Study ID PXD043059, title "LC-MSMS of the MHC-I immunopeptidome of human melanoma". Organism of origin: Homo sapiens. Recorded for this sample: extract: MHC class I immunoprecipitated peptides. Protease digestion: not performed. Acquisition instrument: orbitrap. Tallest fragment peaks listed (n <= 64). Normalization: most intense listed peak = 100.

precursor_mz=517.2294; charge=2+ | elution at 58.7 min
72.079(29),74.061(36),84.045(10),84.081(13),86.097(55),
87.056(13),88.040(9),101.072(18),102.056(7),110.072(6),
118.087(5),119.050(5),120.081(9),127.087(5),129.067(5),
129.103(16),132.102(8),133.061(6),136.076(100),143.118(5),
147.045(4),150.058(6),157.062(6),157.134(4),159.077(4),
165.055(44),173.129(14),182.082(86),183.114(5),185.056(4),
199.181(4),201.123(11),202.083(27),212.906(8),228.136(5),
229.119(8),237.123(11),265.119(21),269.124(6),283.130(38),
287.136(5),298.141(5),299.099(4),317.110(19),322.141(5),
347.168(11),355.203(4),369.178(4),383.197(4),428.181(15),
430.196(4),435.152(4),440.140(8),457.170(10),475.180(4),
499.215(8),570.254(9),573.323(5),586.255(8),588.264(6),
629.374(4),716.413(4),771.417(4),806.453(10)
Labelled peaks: 182.08 -> y1 +Y; 283.13 -> y2 +T; 202.08 -> b2 +NS; 317.11 -> b3 +D; 430.20 -> b4 +I; 588.26 -> b6 +SA; 265.12 -> y2-H2O; 428.18 -> y3-H2O; 586.26 -> y5-H2O; 185.06 -> b2-NH3; 299.10 -> b3-H2O; 499.22 -> b5-H2O; 570.25 -> b6-H2O; 87.06 -> a1; 159.08 -> SA internal; 173.13 -> IS-CO internal; 183.11 -> IS-H2O internal; 201.12 -> IS internal; 229.12 -> DI internal; 322.14 -> SAY internal; 74.06 -> immonium T; 86.10 -> immonium L/I; 88.04 -> immonium D; 136.08 -> immonium Y
Possible peptides: {"NSDISAYTY": 0.99}
Modified residues: none
Precursor error: +4.1 ppm
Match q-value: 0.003
Organism: Homo sapiens